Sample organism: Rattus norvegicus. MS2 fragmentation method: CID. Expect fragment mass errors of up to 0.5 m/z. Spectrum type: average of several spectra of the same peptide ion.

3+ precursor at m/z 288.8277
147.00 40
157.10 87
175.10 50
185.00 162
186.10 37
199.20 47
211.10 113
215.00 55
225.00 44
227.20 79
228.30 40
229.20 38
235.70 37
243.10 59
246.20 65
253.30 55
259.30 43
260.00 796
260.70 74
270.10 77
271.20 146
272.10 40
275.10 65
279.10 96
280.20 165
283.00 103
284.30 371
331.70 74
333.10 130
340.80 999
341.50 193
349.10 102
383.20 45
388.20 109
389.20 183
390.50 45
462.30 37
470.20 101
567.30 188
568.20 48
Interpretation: SPLPSHAR
Chance of being right: 99%
Elemental formula: C37H61N13O11
Explained intensity: 66%
Backbone bonds with an ion: 7 of 7
Protein: Myelin basic protein (Mbp, P02688)
Protein's organism: Rattus norvegicus
Annotated peaks:
m/z 175.10: y1
m/z 246.20: y2
m/z 383.20: y3
m/z 470.20: y4
m/z 235.70: y4++
m/z 567.30: y5
m/z 284.30: y5++
m/z 340.80: y6++
m/z 389.20: y7++
m/z 260.00: y7+++
m/z 185.00: b2
m/z 280.20: b3-H2O
m/z 270.10: a3
m/z 157.10: a2 or y1-H2O
m/z 283.00: precursor-H2O+++
m/z 568.20: y5 isotope